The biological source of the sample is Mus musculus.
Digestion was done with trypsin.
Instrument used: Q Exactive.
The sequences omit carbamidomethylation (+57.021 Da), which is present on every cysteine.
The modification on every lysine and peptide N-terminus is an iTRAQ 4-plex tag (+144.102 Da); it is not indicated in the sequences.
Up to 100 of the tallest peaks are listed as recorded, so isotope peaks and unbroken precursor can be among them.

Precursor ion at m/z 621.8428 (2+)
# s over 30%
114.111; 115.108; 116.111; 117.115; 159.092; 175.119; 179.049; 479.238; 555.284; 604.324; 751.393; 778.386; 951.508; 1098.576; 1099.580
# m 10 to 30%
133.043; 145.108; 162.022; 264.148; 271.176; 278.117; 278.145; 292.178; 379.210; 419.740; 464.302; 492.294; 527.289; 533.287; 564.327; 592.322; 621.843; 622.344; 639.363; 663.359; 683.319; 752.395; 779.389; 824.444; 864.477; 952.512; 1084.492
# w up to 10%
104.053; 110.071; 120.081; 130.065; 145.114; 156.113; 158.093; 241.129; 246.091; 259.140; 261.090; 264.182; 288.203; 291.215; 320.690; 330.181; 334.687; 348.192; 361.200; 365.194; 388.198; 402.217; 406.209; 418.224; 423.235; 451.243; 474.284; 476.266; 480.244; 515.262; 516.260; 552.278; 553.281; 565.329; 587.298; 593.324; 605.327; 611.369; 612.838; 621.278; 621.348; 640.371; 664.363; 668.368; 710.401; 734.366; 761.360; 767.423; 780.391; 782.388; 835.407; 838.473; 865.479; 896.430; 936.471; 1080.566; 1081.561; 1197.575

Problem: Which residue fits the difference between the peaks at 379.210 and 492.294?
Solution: Peak-to-peak difference 113.084; matches leucine or isoleucine (L/I), residue mass 113.084.

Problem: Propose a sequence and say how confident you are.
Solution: FSLFAGGMLR
Est. probability: 99%
Alternatives: nothing close

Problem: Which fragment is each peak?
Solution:
ion	m/z
y9	951.51
tag reporter	114.11
tag reporter	115.11
tag reporter	116.11
tag reporter	117.12
y7	751.39
y1	175.12
y6	604.32
precursor²⁺	621.84
y9 isotope	952.51
cleaved tag	145.11
b3	492.29
y8	864.48
y5	533.29
b2	379.21
precursor²⁺ isotope	622.34
a3	464.30
b1	292.18
b7	824.44
y2-NH3	271.18
b4	639.36
y7 isotope	752.40
y1-NH3	158.09
a1	264.18
b3-H2O	474.28
imm. F	120.08
y5-NH3	516.26
y8 isotope	865.48
a4	611.37
imm. M	104.05
b4 isotope	640.37
y3-NH3	402.22
int. GGM	246.09
b2-H2O	361.20
y6 isotope	605.33
y7-NH3	734.37
b5	710.40
y6-NH3	587.30
int. SLF-H2O	330.18
precursor-H2O²⁺	612.84
int. SLF	348.19
b6	767.42
y2	288.20
y4	476.27